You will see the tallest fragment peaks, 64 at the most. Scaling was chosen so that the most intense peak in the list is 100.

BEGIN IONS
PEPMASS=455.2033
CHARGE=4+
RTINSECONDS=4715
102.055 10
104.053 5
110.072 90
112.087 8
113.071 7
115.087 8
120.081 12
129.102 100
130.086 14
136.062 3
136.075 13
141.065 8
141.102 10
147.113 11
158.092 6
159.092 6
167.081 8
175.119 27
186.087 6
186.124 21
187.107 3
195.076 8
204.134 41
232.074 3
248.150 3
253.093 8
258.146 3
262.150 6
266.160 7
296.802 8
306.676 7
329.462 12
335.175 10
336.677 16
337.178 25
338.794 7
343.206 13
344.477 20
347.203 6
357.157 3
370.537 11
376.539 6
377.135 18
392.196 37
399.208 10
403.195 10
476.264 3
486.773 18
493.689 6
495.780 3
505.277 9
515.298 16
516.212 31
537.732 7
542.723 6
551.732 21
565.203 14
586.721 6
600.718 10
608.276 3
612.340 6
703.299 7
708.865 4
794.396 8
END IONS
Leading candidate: HKGS[Phospho]EEEHDALIGMGK
Confidence in the match: 0.99
Molecular formula: C72H117N22O29PS; Precursor error: +1.4 ppm; Matched intensity: 55%; Bonds covered: 9 of 15; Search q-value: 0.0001; Protein match: Trinucleotide repeat-containing gene 18 protein (TNRC18, O15417); Protein's organism: Homo sapiens; Neutral mass: 1816.784 Da
Peak labels:
ion	m/z
y1-H2O	129.102
imm(H)	110.072
y2	204.134
y4	392.196
b9-H3PO4(2+)	516.212
y2-H2O	186.124
b10-H3PO4(2+)	551.732
b9(3+)	377.135
b9(2+)	565.203
y1-NH3	130.086
y1	147.113
imm(E)	102.055
y3	335.175
b10(2+)	600.718
y5	505.277
b2	266.160
b8(3+)	338.794
imm(M)	104.053
y2-NH3	187.107
b11-H3PO4(2+)	608.276
b2-H2O	248.150

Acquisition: Taxonomy: Homo sapiens. Sample conditions: health: multiple myeloma; strain: AMO-1; extract: phosphopeptide enrichment (Fe3+-IMAC). Enzyme used for proteolysis: trypsin. Tandem mass spectra were obtained on Q Exactive Plus by means of HCD fragmentation.